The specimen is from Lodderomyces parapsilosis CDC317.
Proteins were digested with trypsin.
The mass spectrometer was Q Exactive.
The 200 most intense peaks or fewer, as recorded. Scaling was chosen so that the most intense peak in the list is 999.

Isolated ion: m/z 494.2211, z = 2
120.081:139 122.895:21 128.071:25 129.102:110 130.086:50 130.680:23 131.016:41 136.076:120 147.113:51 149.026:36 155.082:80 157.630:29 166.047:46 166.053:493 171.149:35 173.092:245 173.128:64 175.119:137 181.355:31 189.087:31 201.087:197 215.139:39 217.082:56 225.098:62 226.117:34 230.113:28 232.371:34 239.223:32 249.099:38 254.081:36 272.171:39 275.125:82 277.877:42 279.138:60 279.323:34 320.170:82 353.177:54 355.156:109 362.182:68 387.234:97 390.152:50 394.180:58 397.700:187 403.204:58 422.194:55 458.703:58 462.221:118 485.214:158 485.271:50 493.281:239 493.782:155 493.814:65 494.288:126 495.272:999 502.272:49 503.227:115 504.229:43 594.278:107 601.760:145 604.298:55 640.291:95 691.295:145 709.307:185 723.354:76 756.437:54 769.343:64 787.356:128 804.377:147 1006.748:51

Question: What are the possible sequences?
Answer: AEFHHSIM[Oxidation] 0.99

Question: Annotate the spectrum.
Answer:
| m/z | ion |
|---|---|
| 120.08 | immonium F |
| 166.05 | y1 |
| 173.09 | a2 |
| 201.09 | b2 |
| 215.14 | y2-CH4SO |
| 225.10 | internal HS |
| 275.13 | internal HH |
| 279.14 | y2 |
| 355.16 | b6++ |
| 362.18 | y6-CH4SO++ |
| 394.18 | y6++ |
| 422.19 | internal FHH |
| 458.70 | y7++ |
| 462.22 | precursor-CH4SO++ |
| 485.21 | b4 |
| 503.23 | y4 |
| 504.23 | y4 iso1 |
| 640.29 | y5 |
| 691.30 | b6-H2O |
| 709.31 | b6 |
| 723.35 | y6-CH4SO |
| 769.34 | y6-H2O |
| 787.36 | y6 |
| 804.38 | b7-H2O |

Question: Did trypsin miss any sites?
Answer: Count: 0.

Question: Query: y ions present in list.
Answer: y1, y2, y4, y5, y6 and y7.

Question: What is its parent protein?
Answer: Desmoglein-1 (DSG1, Q02413, Homo sapiens), residues 355 to 362.